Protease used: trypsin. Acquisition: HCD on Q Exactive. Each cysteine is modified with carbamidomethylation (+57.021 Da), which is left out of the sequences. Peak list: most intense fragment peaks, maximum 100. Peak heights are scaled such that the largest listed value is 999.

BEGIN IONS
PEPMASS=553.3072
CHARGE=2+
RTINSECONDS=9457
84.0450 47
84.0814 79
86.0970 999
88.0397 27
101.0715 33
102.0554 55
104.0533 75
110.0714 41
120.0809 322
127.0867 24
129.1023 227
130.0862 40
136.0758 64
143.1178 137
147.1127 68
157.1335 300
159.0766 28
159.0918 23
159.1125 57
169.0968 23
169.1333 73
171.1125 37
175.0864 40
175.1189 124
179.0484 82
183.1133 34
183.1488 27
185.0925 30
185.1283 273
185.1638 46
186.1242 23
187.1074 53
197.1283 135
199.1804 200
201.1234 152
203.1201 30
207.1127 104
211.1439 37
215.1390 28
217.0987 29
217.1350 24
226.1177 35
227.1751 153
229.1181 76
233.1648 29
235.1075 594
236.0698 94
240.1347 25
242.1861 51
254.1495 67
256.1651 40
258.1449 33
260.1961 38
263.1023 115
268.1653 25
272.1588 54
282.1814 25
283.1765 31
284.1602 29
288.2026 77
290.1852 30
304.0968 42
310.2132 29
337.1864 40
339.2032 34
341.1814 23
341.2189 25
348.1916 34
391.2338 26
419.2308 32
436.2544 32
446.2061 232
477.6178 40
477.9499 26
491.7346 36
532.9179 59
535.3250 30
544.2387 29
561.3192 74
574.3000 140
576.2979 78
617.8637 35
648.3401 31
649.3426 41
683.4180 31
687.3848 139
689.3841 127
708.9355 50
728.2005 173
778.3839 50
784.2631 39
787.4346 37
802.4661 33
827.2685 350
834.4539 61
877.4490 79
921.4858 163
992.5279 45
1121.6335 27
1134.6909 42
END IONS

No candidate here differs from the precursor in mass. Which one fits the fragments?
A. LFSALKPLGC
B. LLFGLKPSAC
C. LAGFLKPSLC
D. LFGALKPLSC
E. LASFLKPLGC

LASFLKPLGC (E). How many b and y ions match? 8 for A, 3 for B, 4 for C, 2 for D and 11 for E.

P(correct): 0.99
Peaks accounted for: 179.0484 [y1+] | 236.0698 [y2+] | 446.2061 [y4+] | 574.3000 [y5+] | 687.3848 [y6+] | 834.4539 [y7+] | 921.4858 [y8+] | 992.5279 [y9+] | 185.1283 [b2+] | 272.1588 [b3+] | 419.2308 [b4+] | 254.1495 [b3-H2O+] | 157.1335 [a2+] | 391.2338 [a4+] | 268.1653 [internal PLG] | 348.1916 [internal SFL] | 84.0814 [immonium K-NH3] | 86.0970 [immonium L/I] | 120.0809 [immonium F]